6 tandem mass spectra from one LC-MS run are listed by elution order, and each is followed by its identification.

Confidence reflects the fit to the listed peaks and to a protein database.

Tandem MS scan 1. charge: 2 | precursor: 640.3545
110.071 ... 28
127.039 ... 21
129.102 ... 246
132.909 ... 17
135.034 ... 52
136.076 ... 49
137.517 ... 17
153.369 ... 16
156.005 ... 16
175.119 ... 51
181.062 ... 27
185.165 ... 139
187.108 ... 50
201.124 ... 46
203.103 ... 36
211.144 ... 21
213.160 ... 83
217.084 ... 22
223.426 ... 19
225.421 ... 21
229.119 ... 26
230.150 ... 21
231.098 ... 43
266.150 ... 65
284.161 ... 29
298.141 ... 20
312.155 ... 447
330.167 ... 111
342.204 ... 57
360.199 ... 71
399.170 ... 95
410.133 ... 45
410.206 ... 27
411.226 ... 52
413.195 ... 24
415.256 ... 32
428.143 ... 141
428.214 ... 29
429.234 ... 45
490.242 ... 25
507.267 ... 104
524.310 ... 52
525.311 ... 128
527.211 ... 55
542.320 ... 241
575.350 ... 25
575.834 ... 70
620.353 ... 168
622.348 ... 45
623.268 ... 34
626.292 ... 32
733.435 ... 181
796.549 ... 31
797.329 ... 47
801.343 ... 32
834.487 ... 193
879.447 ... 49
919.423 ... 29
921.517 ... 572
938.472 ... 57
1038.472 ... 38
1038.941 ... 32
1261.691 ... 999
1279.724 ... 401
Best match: ETKSTLLFGQR
Chance of being right: 99%
Chemical formula: C56H94N16O18 | Backbone bonds with an ion: 9 of 10 | Source protein: Kinesin-1 heavy chain (KIF5B, P33176) | Neutral mass: 1278.694 Da
Ions assigned:
110.071 ... 28 <n/a>
127.039 ... 21 <n/a>
129.102 ... 246 <n/a>
132.909 ... 17 <n/a>
135.034 ... 52 <n/a>
136.076 ... 49 <n/a>
137.517 ... 17 <n/a>
153.369 ... 16 <n/a>
156.005 ... 16 <n/a>
175.119 ... 51 <y1>
181.062 ... 27 <n/a>
185.165 ... 139 <n/a>
187.108 ... 50 <n/a>
201.124 ... 46 <n/a>
203.103 ... 36 <a2>
211.144 ... 21 <n/a>
213.160 ... 83 <n/a>
217.084 ... 22 <n/a>
223.426 ... 19 <n/a>
225.421 ... 21 <n/a>
229.119 ... 26 <n/a>
230.150 ... 21 <n/a>
231.098 ... 43 <b2>
266.150 ... 65 <n/a>
284.161 ... 29 <n/a>
298.141 ... 20 <n/a>
312.155 ... 447 <n/a>
330.167 ... 111 <n/a>
342.204 ... 57 <n/a>
360.199 ... 71 <y3>
399.170 ... 95 <n/a>
410.133 ... 45 <n/a>
410.206 ... 27 <n/a>
411.226 ... 52 <n/a>
413.195 ... 24 <n/a>
415.256 ... 32 <internal-STLL>
428.143 ... 141 <n/a>
428.214 ... 29 <b4-H2O>
429.234 ... 45 <n/a>
490.242 ... 25 <y4-NH3>
507.267 ... 104 <y4>
524.310 ... 52 <n/a>
525.311 ... 128 <y9^2>
527.211 ... 55 <n/a>
542.320 ... 241 <n/a>
575.350 ... 25 <n/a>
575.834 ... 70 <y10^2>
620.353 ... 168 <y5>
622.348 ... 45 <n/a>
623.268 ... 34 <n/a>
626.292 ... 32 <n/a>
733.435 ... 181 <y6>
796.549 ... 31 <n/a>
797.329 ... 47 <n/a>
801.343 ... 32 <n/a>
834.487 ... 193 <y7>
879.447 ... 49 <n/a>
919.423 ... 29 <n/a>
921.517 ... 572 <y8>
938.472 ... 57 <n/a>
1038.472 ... 38 <n/a>
1038.941 ... 32 <n/a>
1261.691 ... 999 <n/a>
1279.724 ... 401 <n/a>

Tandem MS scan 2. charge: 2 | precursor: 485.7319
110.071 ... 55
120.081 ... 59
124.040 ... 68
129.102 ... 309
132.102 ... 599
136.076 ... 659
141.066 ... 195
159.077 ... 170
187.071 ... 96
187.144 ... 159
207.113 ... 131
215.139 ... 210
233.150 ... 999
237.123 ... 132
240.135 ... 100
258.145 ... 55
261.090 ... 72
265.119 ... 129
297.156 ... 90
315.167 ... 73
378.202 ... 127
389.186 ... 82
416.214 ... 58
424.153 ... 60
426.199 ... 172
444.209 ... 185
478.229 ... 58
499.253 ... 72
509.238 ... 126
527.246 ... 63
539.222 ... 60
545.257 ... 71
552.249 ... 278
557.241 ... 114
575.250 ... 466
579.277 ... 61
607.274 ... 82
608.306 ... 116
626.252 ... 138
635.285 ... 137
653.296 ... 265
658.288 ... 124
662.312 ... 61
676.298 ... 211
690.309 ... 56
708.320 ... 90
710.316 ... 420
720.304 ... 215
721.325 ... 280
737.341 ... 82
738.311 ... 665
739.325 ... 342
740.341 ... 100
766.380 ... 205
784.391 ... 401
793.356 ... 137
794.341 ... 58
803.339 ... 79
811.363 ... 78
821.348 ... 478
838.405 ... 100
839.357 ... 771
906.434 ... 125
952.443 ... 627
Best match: GEKEMYTL
Chance of being right: 99%
Chemical formula: C42H67N9O15S | Backbone bonds with an ion: 6 of 7 | Source protein: Actin-related protein 2/3 complex subunit 3 (ARPC3, O15145) | Neutral mass: 969.449 Da
Ions assigned:
110.071 ... 55 <n/a>
120.081 ... 59 <n/a>
124.040 ... 68 <n/a>
129.102 ... 309 <n/a>
132.102 ... 599 <y1>
136.076 ... 659 <immonium Y>
141.066 ... 195 <n/a>
159.077 ... 170 <a2>
187.071 ... 96 <b2>
187.144 ... 159 <n/a>
207.113 ... 131 <n/a>
215.139 ... 210 <y2-H2O>
233.150 ... 999 <y2>
237.123 ... 132 <internal-YT-CO>
240.135 ... 100 <internal-EK-H2O>
258.145 ... 55 <internal-EK>
261.090 ... 72 <internal-EM>
265.119 ... 129 <internal-YT>
297.156 ... 90 <b3-H2O>
315.167 ... 73 <b3>
378.202 ... 127 <y3-H2O>
389.186 ... 82 <internal-KEM>
416.214 ... 58 <a4>
424.153 ... 60 <internal-EMY>
426.199 ... 172 <b4-H2O>
444.209 ... 185 <b4>
478.229 ... 58 <n/a>
499.253 ... 72 <n/a>
509.238 ... 126 <n/a>
527.246 ... 63 <n/a>
539.222 ... 60 <n/a>
545.257 ... 71 <n/a>
552.249 ... 278 <internal-KEMY>
557.241 ... 114 <b5-H2O>
575.250 ... 466 <b5>
579.277 ... 61 <n/a>
607.274 ... 82 <n/a>
608.306 ... 116 <n/a>
626.252 ... 138 <n/a>
635.285 ... 137 <n/a>
653.296 ... 265 <n/a>
658.288 ... 124 <n/a>
662.312 ... 61 <n/a>
676.298 ... 211 <n/a>
690.309 ... 56 <n/a>
708.320 ... 90 <n/a>
710.316 ... 420 <a6>
720.304 ... 215 <b6-H2O>
721.325 ... 280 <n/a>
737.341 ... 82 <n/a>
738.311 ... 665 <b6>
739.325 ... 342 <n/a>
740.341 ... 100 <n/a>
766.380 ... 205 <y6-H2O>
784.391 ... 401 <y6>
793.356 ... 137 <n/a>
794.341 ... 58 <n/a>
803.339 ... 79 <n/a>
811.363 ... 78 <a7>
821.348 ... 478 <b7-H2O>
838.405 ... 100 <n/a>
839.357 ... 771 <b7>
906.434 ... 125 <n/a>
952.443 ... 627 <n/a>

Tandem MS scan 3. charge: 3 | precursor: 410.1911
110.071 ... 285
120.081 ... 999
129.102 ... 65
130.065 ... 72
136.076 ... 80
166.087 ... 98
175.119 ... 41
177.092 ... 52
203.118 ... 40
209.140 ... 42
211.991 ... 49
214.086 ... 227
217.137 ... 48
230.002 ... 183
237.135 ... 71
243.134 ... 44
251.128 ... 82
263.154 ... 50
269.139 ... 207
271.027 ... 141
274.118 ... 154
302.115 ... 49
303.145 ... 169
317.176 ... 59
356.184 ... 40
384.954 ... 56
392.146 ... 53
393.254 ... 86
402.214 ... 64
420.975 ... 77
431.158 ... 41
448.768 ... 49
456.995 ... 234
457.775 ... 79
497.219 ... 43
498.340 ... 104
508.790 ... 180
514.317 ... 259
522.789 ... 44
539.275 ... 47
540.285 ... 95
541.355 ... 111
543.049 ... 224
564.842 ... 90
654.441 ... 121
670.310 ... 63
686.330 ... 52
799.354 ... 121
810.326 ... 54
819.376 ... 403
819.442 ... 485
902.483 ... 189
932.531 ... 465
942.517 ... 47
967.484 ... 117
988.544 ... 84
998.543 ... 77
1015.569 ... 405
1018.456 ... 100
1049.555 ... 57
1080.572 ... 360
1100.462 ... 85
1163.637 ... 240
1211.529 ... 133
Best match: KDWEMHVHF
Chance of being right: 99%
Chemical formula: C57H77N15O14S | Backbone bonds with an ion: 7 of 8 | Source protein: Vesicular integral-membrane protein VIP36 (LMAN2, Q12907) | Neutral mass: 1227.551 Da
Ions assigned:
110.071 ... 285 <immonium H>
120.081 ... 999 <immonium F>
129.102 ... 65 <n/a>
130.065 ... 72 <n/a>
136.076 ... 80 <n/a>
166.087 ... 98 <y1>
175.119 ... 41 <n/a>
177.092 ... 52 <n/a>
203.118 ... 40 <n/a>
209.140 ... 42 <n/a>
211.991 ... 49 <n/a>
214.086 ... 227 <n/a>
217.137 ... 48 <n/a>
230.002 ... 183 <n/a>
237.135 ... 71 <n/a>
243.134 ... 44 <n/a>
251.128 ... 82 <n/a>
263.154 ... 50 <n/a>
269.139 ... 207 <n/a>
271.027 ... 141 <n/a>
274.118 ... 154 <n/a>
302.115 ... 49 <n/a>
303.145 ... 169 <y2>
317.176 ... 59 <n/a>
356.184 ... 40 <n/a>
384.954 ... 56 <n/a>
392.146 ... 53 <n/a>
393.254 ... 86 <n/a>
402.214 ... 64 <y3>
420.975 ... 77 <n/a>
431.158 ... 41 <internal-DWE>
448.768 ... 49 <n/a>
456.995 ... 234 <n/a>
457.775 ... 79 <n/a>
497.219 ... 43 <internal-EMHV>
498.340 ... 104 <n/a>
508.790 ... 180 <n/a>
514.317 ... 259 <n/a>
522.789 ... 44 <n/a>
539.275 ... 47 <y4>
540.285 ... 95 <n/a>
541.355 ... 111 <n/a>
543.049 ... 224 <n/a>
564.842 ... 90 <n/a>
654.441 ... 121 <n/a>
670.310 ... 63 <y5>
686.330 ... 52 <n/a>
799.354 ... 121 <y6>
810.326 ... 54 <b6-NH3>
819.376 ... 403 <n/a>
819.442 ... 485 <n/a>
902.483 ... 189 <n/a>
932.531 ... 465 <n/a>
942.517 ... 47 <n/a>
967.484 ... 117 <n/a>
988.544 ... 84 <n/a>
998.543 ... 77 <n/a>
1015.569 ... 405 <n/a>
1018.456 ... 100 <n/a>
1049.555 ... 57 <n/a>
1080.572 ... 360 <n/a>
1100.462 ... 85 <y8>
1163.637 ... 240 <n/a>
1211.529 ... 133 <n/a>

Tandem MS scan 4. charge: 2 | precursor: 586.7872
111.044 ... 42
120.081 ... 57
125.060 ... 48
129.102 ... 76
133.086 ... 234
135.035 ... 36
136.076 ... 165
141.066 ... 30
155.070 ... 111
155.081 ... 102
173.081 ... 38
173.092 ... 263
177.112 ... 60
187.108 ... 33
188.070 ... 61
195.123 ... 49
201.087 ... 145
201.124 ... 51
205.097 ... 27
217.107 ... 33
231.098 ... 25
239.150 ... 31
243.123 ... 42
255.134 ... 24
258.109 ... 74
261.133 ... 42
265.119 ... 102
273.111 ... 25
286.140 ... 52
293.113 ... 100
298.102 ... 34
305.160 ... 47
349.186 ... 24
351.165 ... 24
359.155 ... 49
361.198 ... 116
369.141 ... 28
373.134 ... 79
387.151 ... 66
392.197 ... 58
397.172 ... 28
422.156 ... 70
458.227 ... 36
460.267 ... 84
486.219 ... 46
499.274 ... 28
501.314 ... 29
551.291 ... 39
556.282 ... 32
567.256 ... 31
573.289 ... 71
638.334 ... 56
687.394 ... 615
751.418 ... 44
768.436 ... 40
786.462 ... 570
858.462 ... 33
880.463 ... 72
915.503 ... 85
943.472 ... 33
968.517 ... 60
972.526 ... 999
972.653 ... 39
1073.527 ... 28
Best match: YEEIFVKNM
Chance of being right: 90%
Chemical formula: C54H81N11O16S | Backbone bonds with an ion: 4 of 8 | Source protein: Tissue factor pathway inhibitor (TFPI, P10646) | Neutral mass: 1171.560 Da
Ions assigned:
111.044 ... 42 <n/a>
120.081 ... 57 <immonium F>
125.060 ... 48 <n/a>
129.102 ... 76 <n/a>
133.086 ... 234 <n/a>
135.035 ... 36 <n/a>
136.076 ... 165 <immonium Y>
141.066 ... 30 <n/a>
155.070 ... 111 <n/a>
155.081 ... 102 <n/a>
173.081 ... 38 <n/a>
173.092 ... 263 <n/a>
177.112 ... 60 <n/a>
187.108 ... 33 <n/a>
188.070 ... 61 <n/a>
195.123 ... 49 <n/a>
201.087 ... 145 <n/a>
201.124 ... 51 <n/a>
205.097 ... 27 <n/a>
217.107 ... 33 <n/a>
231.098 ... 25 <n/a>
239.150 ... 31 <n/a>
243.123 ... 42 <n/a>
255.134 ... 24 <n/a>
258.109 ... 74 <n/a>
261.133 ... 42 <n/a>
265.119 ... 102 <a2>
273.111 ... 25 <n/a>
286.140 ... 52 <n/a>
293.113 ... 100 <b2>
298.102 ... 34 <n/a>
305.160 ... 47 <n/a>
349.186 ... 24 <n/a>
351.165 ... 24 <n/a>
359.155 ... 49 <n/a>
361.198 ... 116 <n/a>
369.141 ... 28 <n/a>
373.134 ... 79 <n/a>
387.151 ... 66 <n/a>
392.197 ... 58 <y3>
397.172 ... 28 <n/a>
422.156 ... 70 <b3>
458.227 ... 36 <n/a>
460.267 ... 84 <n/a>
486.219 ... 46 <n/a>
499.274 ... 28 <n/a>
501.314 ... 29 <n/a>
551.291 ... 39 <n/a>
556.282 ... 32 <n/a>
567.256 ... 31 <n/a>
573.289 ... 71 <n/a>
638.334 ... 56 <y5>
687.394 ... 615 <n/a>
751.418 ... 44 <y6>
768.436 ... 40 <n/a>
786.462 ... 570 <n/a>
858.462 ... 33 <n/a>
880.463 ... 72 <y7>
915.503 ... 85 <n/a>
943.472 ... 33 <n/a>
968.517 ... 60 <n/a>
972.526 ... 999 <n/a>
972.653 ... 39 <n/a>
1073.527 ... 28 <n/a>
Likely also present: AEGEVVQVRW [z=2] - b2 201.09, y1 205.10, b3 258.11, y2 361.20, b4 387.15, y3 460.27, b5 486.22, y5 687.39, y6 786.46, y7 915.50, b9 968.52, y8 972.53

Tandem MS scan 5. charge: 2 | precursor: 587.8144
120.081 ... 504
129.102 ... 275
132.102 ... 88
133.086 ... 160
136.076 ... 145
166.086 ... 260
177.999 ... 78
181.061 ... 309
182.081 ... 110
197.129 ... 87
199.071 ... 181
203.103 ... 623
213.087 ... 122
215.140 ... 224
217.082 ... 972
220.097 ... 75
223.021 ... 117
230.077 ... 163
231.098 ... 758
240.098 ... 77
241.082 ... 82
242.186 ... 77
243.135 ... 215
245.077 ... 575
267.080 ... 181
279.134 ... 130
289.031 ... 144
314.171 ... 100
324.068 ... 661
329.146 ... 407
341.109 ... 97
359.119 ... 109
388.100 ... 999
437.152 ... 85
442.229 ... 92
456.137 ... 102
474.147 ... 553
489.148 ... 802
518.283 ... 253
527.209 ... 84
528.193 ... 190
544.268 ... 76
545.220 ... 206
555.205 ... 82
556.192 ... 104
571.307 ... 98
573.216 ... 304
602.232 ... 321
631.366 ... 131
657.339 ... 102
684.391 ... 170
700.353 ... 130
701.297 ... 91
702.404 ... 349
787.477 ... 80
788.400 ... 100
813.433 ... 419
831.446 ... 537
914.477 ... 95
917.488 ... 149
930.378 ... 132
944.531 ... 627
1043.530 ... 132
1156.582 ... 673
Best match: TEIEALKEEL
Chance of being right: 99%
Chemical formula: C51H87N11O20 | Backbone bonds with an ion: 7 of 9 | Source protein: Keratin, type I cytoskeletal 18 (KRT18, P05783) | Neutral mass: 1173.614 Da
Ions assigned:
120.081 ... 504 <n/a>
129.102 ... 275 <n/a>
132.102 ... 88 <y1>
133.086 ... 160 <n/a>
136.076 ... 145 <n/a>
166.086 ... 260 <n/a>
177.999 ... 78 <n/a>
181.061 ... 309 <n/a>
182.081 ... 110 <n/a>
197.129 ... 87 <n/a>
199.071 ... 181 <n/a>
203.103 ... 623 <a2>
213.087 ... 122 <b2-H2O>
215.140 ... 224 <n/a>
217.082 ... 972 <n/a>
220.097 ... 75 <n/a>
223.021 ... 117 <n/a>
230.077 ... 163 <n/a>
231.098 ... 758 <b2>
240.098 ... 77 <n/a>
241.082 ... 82 <n/a>
242.186 ... 77 <n/a>
243.135 ... 215 <y2-H2O>
245.077 ... 575 <n/a>
267.080 ... 181 <n/a>
279.134 ... 130 <n/a>
289.031 ... 144 <n/a>
314.171 ... 100 <internal-IEA>
324.068 ... 661 <n/a>
329.146 ... 407 <n/a>
341.109 ... 97 <n/a>
359.119 ... 109 <n/a>
388.100 ... 999 <n/a>
437.152 ... 85 <n/a>
442.229 ... 92 <n/a>
456.137 ... 102 <n/a>
474.147 ... 553 <n/a>
489.148 ... 802 <n/a>
518.283 ... 253 <y4>
527.209 ... 84 <n/a>
528.193 ... 190 <n/a>
544.268 ... 76 <n/a>
545.220 ... 206 <n/a>
555.205 ... 82 <n/a>
556.192 ... 104 <n/a>
571.307 ... 98 <n/a>
573.216 ... 304 <n/a>
602.232 ... 321 <n/a>
631.366 ... 131 <y5>
657.339 ... 102 <b6>
684.391 ... 170 <y6-H2O>
700.353 ... 130 <n/a>
701.297 ... 91 <n/a>
702.404 ... 349 <y6>
787.477 ... 80 <n/a>
788.400 ... 100 <n/a>
813.433 ... 419 <y7-H2O>
831.446 ... 537 <y7>
914.477 ... 95 <b8>
917.488 ... 149 <n/a>
930.378 ... 132 <n/a>
944.531 ... 627 <y8>
1043.530 ... 132 <b9>
1156.582 ... 673 <n/a>

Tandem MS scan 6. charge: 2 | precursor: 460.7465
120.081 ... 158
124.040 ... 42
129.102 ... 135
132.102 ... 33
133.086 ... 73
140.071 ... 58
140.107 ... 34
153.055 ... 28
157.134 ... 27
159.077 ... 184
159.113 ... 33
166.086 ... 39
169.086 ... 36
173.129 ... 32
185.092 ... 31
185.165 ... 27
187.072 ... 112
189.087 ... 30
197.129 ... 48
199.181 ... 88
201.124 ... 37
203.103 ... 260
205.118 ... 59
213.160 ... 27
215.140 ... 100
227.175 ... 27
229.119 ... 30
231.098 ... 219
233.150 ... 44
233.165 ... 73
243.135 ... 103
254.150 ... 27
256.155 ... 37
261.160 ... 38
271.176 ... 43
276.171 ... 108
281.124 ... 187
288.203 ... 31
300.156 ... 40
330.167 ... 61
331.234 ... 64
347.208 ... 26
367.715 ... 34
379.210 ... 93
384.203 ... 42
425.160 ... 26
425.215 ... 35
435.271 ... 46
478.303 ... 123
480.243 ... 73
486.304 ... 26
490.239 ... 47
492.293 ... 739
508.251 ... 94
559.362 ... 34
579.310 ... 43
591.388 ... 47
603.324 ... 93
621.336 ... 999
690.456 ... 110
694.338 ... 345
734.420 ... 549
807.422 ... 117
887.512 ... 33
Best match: GEIEGFRL
Chance of being right: 99%
Chemical formula: C41H65N11O13 | Backbone bonds with an ion: 6 of 7 | Source protein: Transforming growth factor beta-1 proprotein (TGFB1, P01137) | Neutral mass: 919.478 Da
Ions assigned:
120.081 ... 158 <immonium F>
124.040 ... 42 <n/a>
129.102 ... 135 <n/a>
132.102 ... 33 <y1>
133.086 ... 73 <n/a>
140.071 ... 58 <n/a>
140.107 ... 34 <n/a>
153.055 ... 28 <n/a>
157.134 ... 27 <n/a>
159.077 ... 184 <a2>
159.113 ... 33 <n/a>
166.086 ... 39 <n/a>
169.086 ... 36 <n/a>
173.129 ... 32 <n/a>
185.092 ... 31 <n/a>
185.165 ... 27 <n/a>
187.072 ... 112 <b2>
189.087 ... 30 <n/a>
197.129 ... 48 <n/a>
199.181 ... 88 <n/a>
201.124 ... 37 <n/a>
203.103 ... 260 <n/a>
205.118 ... 59 <n/a>
213.160 ... 27 <n/a>
215.140 ... 100 <internal-EI-CO>
227.175 ... 27 <n/a>
229.119 ... 30 <n/a>
231.098 ... 219 <n/a>
233.150 ... 44 <n/a>
233.165 ... 73 <n/a>
243.135 ... 103 <internal-EI>
254.150 ... 27 <n/a>
256.155 ... 37 <n/a>
261.160 ... 38 <n/a>
271.176 ... 43 <y2-NH3>
276.171 ... 108 <n/a>
281.124 ... 187 <n/a>
288.203 ... 31 <y2>
300.156 ... 40 <b3>
330.167 ... 61 <n/a>
331.234 ... 64 <n/a>
347.208 ... 26 <n/a>
367.715 ... 34 <y6^2>
379.210 ... 93 <n/a>
384.203 ... 42 <n/a>
425.160 ... 26 <n/a>
425.215 ... 35 <n/a>
435.271 ... 46 <y3>
478.303 ... 123 <n/a>
480.243 ... 73 <n/a>
486.304 ... 26 <n/a>
490.239 ... 47 <internal-EGFR>
492.293 ... 739 <y4>
508.251 ... 94 <n/a>
559.362 ... 34 <n/a>
579.310 ... 43 <n/a>
591.388 ... 47 <n/a>
603.324 ... 93 <y5-H2O>
621.336 ... 999 <y5>
690.456 ... 110 <n/a>
694.338 ... 345 <n/a>
734.420 ... 549 <y6>
807.422 ... 117 <n/a>
887.512 ... 33 <n/a>

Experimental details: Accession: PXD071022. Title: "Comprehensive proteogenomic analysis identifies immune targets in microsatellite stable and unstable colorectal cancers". Taxon: Homo sapiens. Experimental condition: material: primary tumor tissue (colon); clinical group: colorectal adenocarcinoma; extract: HLA class I peptides (W6/32 immunoprecipitation). Take into account that no protease digestion was applied to these peptides. Spectra were acquired on Orbitrap Ascend.